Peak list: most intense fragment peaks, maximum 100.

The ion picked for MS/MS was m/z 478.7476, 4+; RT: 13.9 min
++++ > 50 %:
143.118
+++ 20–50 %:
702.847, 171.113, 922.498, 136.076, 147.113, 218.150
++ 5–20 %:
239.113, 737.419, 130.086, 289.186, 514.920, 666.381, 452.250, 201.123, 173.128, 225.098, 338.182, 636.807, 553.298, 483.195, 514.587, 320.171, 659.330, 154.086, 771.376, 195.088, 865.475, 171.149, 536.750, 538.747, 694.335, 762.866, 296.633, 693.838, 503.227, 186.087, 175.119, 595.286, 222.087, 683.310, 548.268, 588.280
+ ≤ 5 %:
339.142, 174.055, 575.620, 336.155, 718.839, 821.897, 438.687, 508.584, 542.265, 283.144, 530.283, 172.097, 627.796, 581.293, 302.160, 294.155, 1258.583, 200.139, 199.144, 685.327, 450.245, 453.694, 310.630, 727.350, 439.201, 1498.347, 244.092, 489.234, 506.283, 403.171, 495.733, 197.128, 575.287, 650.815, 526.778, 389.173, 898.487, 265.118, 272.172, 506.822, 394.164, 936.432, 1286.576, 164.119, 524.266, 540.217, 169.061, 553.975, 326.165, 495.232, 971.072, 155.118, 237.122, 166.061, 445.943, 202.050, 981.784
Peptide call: AVVTHSSGNHGQALTYAAK
ID confidence: 99%
Runners-up: none
Precursor error: +0.7 ppm | Share of listed intensity explained: 68% | Source protein: Serine racemase (Srr, Q9QZX7) | Protein positions: 78-96 | Observed mass: 1910.961 Da
Peak annotations:
| m/z | ion |
|---|---|
| 130.086 | y1-NH3 |
| 136.076 | immonium Y |
| 143.118 | a2 |
| 147.113 | y1 |
| 171.113 | b2 |
| 171.149 | internal VV-CO |
| 186.087 | internal GQ |
| 195.088 | internal HG |
| 199.144 | internal VV |
| 200.139 | y2-H2O |
| 201.123 | y2-NH3 |
| 218.150 | y2 |
| 225.098 | internal HS |
| 237.122 | internal TY-CO |
| 239.113 | internal TH |
| 265.118 | internal TY |
| 289.186 | y3 |
| 320.171 | internal VTH-H2O |
| 336.155 | internal TYA |
| 338.182 | internal VTH |
| 452.250 | y4 |
| 514.587 | y15+++ |
| 514.920 | y15+++ isotope |
| 530.283 | y10++ |
| 548.268 | y16+++ |
| 553.298 | y5 |
| 581.293 | y17+++ |
| 588.280 | b12++ |
| 650.815 | y13-NH3++ |
| 659.330 | y13++ |
| 666.381 | y6 |
| 693.838 | y14-H2O++ |
| 694.335 | y14-NH3++ |
| 702.847 | y14++ |
| 737.419 | y7 |
| 762.866 | y15-NH3++ |
| 771.376 | y15++ |
| 821.897 | y16++ |
| 865.475 | y8 |
| 922.498 | y9 |

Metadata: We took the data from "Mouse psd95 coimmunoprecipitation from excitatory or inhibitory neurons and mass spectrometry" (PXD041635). The biological material was derived from Mus musculus. Proteins were digested with trypsin. Peptides were fragmented with HCD and the spectra were recorded on LTQ.